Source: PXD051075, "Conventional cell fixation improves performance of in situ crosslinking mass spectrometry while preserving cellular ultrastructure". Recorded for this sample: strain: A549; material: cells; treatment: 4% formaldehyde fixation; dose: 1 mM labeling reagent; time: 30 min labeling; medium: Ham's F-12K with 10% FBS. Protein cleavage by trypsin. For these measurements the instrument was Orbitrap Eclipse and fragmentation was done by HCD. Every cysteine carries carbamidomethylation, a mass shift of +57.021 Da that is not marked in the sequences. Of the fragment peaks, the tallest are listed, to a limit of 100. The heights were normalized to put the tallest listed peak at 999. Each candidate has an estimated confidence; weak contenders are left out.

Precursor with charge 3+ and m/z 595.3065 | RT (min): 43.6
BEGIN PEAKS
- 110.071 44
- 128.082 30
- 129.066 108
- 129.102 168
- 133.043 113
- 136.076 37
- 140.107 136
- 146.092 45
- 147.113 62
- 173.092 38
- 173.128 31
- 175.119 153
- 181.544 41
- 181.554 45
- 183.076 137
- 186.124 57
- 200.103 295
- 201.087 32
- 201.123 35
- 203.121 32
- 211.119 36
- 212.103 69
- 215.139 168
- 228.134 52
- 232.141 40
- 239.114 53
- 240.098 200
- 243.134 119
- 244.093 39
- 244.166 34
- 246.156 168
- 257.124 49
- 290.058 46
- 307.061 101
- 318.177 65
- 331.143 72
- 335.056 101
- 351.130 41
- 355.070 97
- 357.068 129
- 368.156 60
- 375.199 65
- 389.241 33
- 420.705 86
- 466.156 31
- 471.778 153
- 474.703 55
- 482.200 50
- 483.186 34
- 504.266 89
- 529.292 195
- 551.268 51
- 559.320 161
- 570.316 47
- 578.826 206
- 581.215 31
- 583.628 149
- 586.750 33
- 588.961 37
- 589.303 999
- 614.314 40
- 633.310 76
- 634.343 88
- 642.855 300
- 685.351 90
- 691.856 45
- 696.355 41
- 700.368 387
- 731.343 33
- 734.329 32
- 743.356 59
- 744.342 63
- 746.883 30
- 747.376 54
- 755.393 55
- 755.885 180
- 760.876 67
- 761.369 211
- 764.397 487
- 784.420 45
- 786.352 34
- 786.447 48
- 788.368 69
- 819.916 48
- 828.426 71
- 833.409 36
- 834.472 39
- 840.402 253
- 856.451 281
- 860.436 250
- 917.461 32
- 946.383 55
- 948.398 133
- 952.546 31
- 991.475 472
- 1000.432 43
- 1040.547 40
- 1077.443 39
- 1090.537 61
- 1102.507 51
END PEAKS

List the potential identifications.
* QQQDQVDRNIK(prop)EAR - highly likely

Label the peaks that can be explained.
{"173.092": "internal-EA-CO", "175.119": "y1", "183.076": "internal-EA-H2O", "201.087": "internal-EA", "228.134": "internal-QV", "239.114": "b2-H2O", "240.098": "b2-NH3", "244.093": "internal-QD", "246.156": "y2", "257.124": "b2", "368.156": "b3-NH3", "375.199": "y3", "471.778": "y7++", "482.200": "b4-H2O", "483.186": "b4-NH3", "529.292": "y8++", "559.320": "y4", "570.316": "y9-NH3++", "578.826": "y9++", "589.303": "precursor-H2O+++", "634.343": "y10-NH3++", "642.855": "y10++", "691.856": "y11-NH3++", "696.355": "b11-H2O++", "700.368": "y11++", "755.393": "y12-H2O++", "755.885": "y12-NH3++", "760.876": "b12-H2O++", "761.369": "b12-NH3++", "764.397": "y12++", "786.447": "y6", "819.916": "y13-NH3++", "828.426": "y13++", "1040.547": "y8-NH3"}

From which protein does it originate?
Non-POU domain-containing octamer-binding protein (NONO, Q15233, Homo sapiens), residues 280 to 293.

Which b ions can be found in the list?
b2.

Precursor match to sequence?
The calculated m/z equals 595.3064; accordingly, the error equals +0.2 ppm.

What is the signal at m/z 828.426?
m/z 828.426, ion y13++, the last 13 residues (QQDQVDRNIKEAR), charge 2+.